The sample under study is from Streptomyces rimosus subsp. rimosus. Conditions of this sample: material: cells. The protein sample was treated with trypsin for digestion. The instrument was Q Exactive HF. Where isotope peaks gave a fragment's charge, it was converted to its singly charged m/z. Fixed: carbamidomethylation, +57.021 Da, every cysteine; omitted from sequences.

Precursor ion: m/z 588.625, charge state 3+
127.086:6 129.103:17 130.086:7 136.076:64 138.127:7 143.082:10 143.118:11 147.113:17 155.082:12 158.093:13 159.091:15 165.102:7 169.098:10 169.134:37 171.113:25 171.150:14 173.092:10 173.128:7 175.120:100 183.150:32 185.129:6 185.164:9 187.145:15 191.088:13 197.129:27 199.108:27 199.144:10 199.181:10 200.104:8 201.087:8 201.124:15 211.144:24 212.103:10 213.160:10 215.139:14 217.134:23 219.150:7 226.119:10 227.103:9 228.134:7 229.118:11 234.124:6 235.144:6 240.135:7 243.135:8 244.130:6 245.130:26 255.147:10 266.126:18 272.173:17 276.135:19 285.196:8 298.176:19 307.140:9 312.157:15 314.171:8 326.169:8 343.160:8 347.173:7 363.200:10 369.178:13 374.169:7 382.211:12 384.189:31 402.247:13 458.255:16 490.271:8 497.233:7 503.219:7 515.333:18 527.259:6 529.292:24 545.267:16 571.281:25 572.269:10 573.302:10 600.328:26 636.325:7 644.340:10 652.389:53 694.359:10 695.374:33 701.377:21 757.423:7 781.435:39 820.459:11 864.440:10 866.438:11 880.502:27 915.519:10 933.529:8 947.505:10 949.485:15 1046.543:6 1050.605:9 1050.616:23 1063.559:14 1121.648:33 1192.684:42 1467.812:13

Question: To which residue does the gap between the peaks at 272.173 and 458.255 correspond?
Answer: Subtraction gives 186.082, which matches the residue mass of tryptophan (W) (186.079).

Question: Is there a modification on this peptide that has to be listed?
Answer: No, there is none to report.

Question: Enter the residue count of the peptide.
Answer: Peptide length = 16 residues.

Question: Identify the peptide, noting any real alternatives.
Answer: AALTAEIDDYTAAWPR (95%)

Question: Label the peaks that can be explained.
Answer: 136.076 imm. Y, 143.082 b2, 158.093 y1-NH3, 159.091 imm. W, 175.120 y1, 226.119 int. TAA-H2O, 244.130 int. TAA, 255.147 y2-NH3, 272.173 y2, 314.171 int. AEI, 458.255 y3, 529.292 y4, 600.328 y5, 701.377 y6, 864.440 y7

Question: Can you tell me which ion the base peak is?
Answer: m/z 175.120 is due to y1, that is, the last residue (R), charge 1+.

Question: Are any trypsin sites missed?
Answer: Missed cleavages: none.